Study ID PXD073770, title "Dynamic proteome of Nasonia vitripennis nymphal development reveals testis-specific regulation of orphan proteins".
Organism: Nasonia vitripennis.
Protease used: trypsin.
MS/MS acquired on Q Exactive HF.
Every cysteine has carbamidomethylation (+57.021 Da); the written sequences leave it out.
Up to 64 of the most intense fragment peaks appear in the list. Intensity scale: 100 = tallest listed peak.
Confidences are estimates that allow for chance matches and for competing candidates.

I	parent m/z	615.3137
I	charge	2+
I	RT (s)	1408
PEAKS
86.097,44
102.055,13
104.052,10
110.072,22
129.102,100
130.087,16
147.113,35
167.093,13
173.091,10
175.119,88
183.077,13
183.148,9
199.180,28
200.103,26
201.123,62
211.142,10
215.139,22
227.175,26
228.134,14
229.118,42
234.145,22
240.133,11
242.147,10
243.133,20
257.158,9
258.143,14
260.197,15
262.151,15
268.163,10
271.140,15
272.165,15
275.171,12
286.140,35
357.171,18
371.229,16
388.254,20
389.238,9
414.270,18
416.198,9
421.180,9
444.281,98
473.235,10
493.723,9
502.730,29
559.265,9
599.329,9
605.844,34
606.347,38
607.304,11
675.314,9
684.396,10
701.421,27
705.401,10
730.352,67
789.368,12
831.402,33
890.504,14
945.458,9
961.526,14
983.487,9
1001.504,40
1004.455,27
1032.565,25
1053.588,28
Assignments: 147.113 [y1], 730.352 [y6], 831.402 [y7], 416.198 [y7^2], 1001.504 [y9], 229.118 [b2], 286.140 [b3], 129.102 [y1-H2O], 130.087 [y1-NH3], 983.487 [y9-H2O], 201.123 [a2], 258.143 [a3], 421.180 [internal PGHE], 86.097 [immonium L/I], 102.055 [immonium E], 110.072 [immonium H]
ID: VEGLTPGHEYK
Confidence: confident, 99%
Elemental formula: C55H84N14O18
Precursor error: +3.3 ppm
Share of listed intensity explained: 37%
Bonds covered: 5 of 10
Observed mass: 1228.613 Da